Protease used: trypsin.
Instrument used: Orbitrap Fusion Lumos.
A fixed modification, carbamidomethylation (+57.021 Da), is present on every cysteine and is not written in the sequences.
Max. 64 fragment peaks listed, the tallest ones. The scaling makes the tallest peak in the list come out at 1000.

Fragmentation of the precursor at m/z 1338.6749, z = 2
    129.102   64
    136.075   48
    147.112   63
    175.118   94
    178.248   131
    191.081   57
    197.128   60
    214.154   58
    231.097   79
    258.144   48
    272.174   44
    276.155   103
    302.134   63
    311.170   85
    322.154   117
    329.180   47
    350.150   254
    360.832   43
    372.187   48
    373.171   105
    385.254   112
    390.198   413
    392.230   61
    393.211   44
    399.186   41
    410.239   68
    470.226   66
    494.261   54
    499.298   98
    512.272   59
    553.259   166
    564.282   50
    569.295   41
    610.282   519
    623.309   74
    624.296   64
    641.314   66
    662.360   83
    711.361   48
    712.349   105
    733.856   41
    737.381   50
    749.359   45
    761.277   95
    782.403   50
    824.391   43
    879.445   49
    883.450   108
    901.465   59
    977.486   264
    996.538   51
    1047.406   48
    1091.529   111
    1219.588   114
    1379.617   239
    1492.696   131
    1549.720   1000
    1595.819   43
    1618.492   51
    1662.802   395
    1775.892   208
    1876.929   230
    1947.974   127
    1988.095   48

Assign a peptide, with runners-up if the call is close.
QLSVTEAATLIGLCQNPSMYNPLR (0.99)

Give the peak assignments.
136.075 (immonium Y), 175.118 (y1), 214.154 (a2), 231.097 (internal TE), 302.134 (internal TEA), 311.170 (b3-H2O), 329.180 (b3), 373.171 (internal TEAA), 385.254 (y3), 410.239 (b4-H2O), 499.298 (y4), 512.272 (b5-NH3), 641.314 (b6-NH3), 662.360 (y5), 711.361 (b7-H2O), 712.349 (b7-NH3), 782.403 (b8-H2O), 879.445 (y15-H2O++), 883.450 (b9-H2O), 901.465 (b9), 977.486 (y8), 996.538 (b10-H2O), 1091.529 (y9), 1219.588 (y10), 1379.617 (y11), 1492.696 (y12), 1549.720 (y13), 1662.802 (y14), 1775.892 (y15), 1876.929 (y16), 1947.974 (y17)

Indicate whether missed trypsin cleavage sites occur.
No missed sites.